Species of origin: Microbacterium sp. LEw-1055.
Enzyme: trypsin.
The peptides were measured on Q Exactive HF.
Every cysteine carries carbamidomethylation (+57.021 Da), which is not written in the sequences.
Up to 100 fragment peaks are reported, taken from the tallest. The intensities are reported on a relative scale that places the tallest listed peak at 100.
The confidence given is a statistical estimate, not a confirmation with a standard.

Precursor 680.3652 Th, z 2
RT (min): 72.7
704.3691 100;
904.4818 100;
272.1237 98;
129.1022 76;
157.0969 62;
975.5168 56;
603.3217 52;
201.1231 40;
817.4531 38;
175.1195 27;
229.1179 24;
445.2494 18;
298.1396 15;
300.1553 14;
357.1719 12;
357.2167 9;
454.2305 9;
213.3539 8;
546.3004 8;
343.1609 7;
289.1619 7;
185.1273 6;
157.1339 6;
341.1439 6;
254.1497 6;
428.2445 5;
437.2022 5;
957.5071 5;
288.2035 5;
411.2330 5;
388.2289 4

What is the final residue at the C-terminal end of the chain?
The residue is arginine (R).

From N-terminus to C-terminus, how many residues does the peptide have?
Peptide length = 15 residues.

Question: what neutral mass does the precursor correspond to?
From (m/z − 1.00728) × 2 we get 1358.716 Da.

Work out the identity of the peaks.
a(2) at 129.1022, b(2) at 157.0969, LA-CO internal at 157.1339, y(1) at 175.1195, LA internal at 185.1273, SI internal at 201.1231, DL internal at 229.1179, b(3) at 272.1237, y(3) at 289.1619, DLA internal at 300.1553, y(4) at 388.2289, y(5) at 445.2494, y(6) at 546.3004, y(7) at 603.3217, y(8) at 704.3691, y(9) at 817.4531, y(10) at 904.4818, y(11)-H2O at 957.5071, y(11) at 975.5168

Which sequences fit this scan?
{"GVDLASITGTGVGGR": "99%"}

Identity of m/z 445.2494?
The signal at m/z 445.2494 is annotated y(5): the last 5 residues (GVGGR), charge 1+.